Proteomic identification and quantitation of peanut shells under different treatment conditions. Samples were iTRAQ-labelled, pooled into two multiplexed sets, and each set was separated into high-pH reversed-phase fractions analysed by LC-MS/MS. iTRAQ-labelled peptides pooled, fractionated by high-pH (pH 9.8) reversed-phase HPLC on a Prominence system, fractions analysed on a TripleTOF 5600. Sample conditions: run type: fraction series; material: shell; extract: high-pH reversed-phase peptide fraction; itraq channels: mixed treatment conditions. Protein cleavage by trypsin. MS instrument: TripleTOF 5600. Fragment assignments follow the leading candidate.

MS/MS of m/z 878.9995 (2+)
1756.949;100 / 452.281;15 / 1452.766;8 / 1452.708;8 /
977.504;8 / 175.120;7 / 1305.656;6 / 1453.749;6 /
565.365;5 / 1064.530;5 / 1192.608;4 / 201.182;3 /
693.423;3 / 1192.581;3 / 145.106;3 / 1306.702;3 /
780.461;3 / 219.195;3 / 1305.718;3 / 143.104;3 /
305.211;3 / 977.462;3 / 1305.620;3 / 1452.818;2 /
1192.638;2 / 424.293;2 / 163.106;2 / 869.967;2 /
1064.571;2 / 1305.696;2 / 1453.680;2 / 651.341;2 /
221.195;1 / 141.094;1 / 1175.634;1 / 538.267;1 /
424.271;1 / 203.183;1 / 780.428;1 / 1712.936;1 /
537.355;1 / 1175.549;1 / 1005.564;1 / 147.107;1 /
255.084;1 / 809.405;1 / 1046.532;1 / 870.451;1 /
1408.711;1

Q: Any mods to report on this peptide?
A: Yes. Present: an iTRAQ 8-plex tag on the N-terminus.

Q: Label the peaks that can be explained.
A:
- y1+, 175.120
- y4+, 538.267
- y5+, 651.341
- y7+, 809.405
- y9+, 977.504
- y10+, 1064.530
- y11+, 1192.608
- y12+, 1305.696
- b1+, 452.281
- b2+, 565.365
- b3+, 693.423
- b4+, 780.461
- b7+, 1005.564
- y10-H2O+, 1046.532
- y11-NH3+, 1175.549
- a1+, 424.293
- precursor-H2O++, 869.967
- precursor-NH3++, 870.451
- precursor+, 1756.949
- intact tag, 305.211

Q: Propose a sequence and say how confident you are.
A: [+304.2054]-FIQSPAGTLTFDR
Posterior probability: 99%
Competing matches: nothing close

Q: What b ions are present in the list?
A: b1, b2, b3, b4 and b7.

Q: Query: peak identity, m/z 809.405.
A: You are looking at y7+ at m/z 809.405, which corresponds to the last 7 residues (GTLTFDR), charge 1+.

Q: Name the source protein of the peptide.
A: Purple acid phosphatase (Ahy_A03g011025, A0A445DPC3), residues 212 to 224.